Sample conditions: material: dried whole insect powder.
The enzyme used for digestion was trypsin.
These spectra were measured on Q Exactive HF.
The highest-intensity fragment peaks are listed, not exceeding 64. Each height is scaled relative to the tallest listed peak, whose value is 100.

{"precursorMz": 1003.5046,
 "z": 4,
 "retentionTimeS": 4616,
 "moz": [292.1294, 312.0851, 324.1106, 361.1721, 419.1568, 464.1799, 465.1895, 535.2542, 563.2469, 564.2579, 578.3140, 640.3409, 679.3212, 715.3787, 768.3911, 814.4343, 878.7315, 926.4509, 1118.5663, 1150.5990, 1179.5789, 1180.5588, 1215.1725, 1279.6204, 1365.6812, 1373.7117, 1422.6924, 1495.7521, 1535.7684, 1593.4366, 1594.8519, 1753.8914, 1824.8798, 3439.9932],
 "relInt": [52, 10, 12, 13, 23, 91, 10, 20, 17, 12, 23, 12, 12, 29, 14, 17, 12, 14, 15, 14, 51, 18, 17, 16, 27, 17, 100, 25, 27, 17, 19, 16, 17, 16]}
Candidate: [+57.0215]-SFGDVSSSVVEDFGLAYKQLAAFIGSVDSYVHSSASVK
How sure: 0.40
Fragment annotation: 578.3140 y6 | 715.3787 y7 | 814.4343 y8 | 1179.5789 y11 | 1365.6812 y13 | 1422.6924 y14 | 1535.7684 y15 | 768.3911 y15^2 | 1753.8914 y17 | 1824.8798 y18 | 292.1294 b2 | 464.1799 b4 | 563.2469 b5 | 535.2542 a5 | 361.1721 int(VSSS)